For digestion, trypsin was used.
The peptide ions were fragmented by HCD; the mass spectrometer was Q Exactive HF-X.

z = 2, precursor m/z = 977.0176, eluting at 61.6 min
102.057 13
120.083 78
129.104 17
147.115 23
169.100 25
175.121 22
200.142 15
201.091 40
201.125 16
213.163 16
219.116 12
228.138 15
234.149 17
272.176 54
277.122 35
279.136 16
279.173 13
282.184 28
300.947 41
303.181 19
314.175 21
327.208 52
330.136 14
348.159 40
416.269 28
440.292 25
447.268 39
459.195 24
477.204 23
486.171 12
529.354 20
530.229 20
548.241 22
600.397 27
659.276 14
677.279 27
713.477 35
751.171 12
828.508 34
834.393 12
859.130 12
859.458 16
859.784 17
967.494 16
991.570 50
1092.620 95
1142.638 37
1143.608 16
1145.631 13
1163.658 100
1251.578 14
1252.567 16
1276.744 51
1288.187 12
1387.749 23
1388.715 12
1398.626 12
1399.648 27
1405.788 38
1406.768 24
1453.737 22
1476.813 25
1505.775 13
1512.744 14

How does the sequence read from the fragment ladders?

The precursor at m/z 977.0176 with charge 2+ has a neutral mass of 1952.021 Da.

y-ion ladder, read starting at the C-terminus, from H2O plus a proton (19.018):
y1 175.121: +156.103 = R
y2 303.181: +128.060 = Q
y3 416.269: +113.088 = L/I
y4 529.354: +113.085 = L/I
y5 600.397: +71.043 = A
y6 713.477: +113.080 = L/I
y7 828.508: +115.031 = D
y8 991.570: +163.062 = Y
y9 1092.620: +101.050 = T
y10 1163.658: +71.038 = A
y11 1276.744: +113.086 = L/I
y12 1405.788: +129.044 = E
y13 1476.813: +71.025 = A
Delta mass, final y ion to intact peptide (MH+): 476.21 = an open gap

For the b series, read from the N-terminus and start from a proton (1.007):
b2 201.091: +200.084 = possibly A + E (order not shown)
b3 348.159: +147.068 = F
b4 477.204: +129.045 = E
b5 548.241: +71.037 = A
b6 677.279: +129.038 = E

These steps get as far as [gap 200.084]FEAELATYDLALLQR, leaving the gaps open. Each L may be isoleucine.

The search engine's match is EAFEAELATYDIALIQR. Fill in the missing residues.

200.084 Da is EA, whose residues add up to 200.080.
The peptide's calculated mass is 1951.989 Da.

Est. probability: 99%
Fragment annotation: [(102.06, "a1"), (120.08, "immonium F"), (175.12, "y1"), (201.09, "b2"), (219.12, "internal-AF"), (277.12, "internal-FE"), (303.18, "y2"), (314.18, "internal-AEL"), (330.14, "internal-EAE"), (348.16, "b3"), (416.27, "y3"), (459.20, "b4-18"), (477.20, "b4"), (529.35, "y4"), (530.23, "b5-18"), (548.24, "b5"), (600.40, "y5"), (659.28, "b6-18"), (677.28, "b6"), (713.48, "y6"), (828.51, "y7"), (991.57, "y8"), (1092.62, "y9"), (1163.66, "y10"), (1276.74, "y11"), (1405.79, "y12"), (1476.81, "y13")]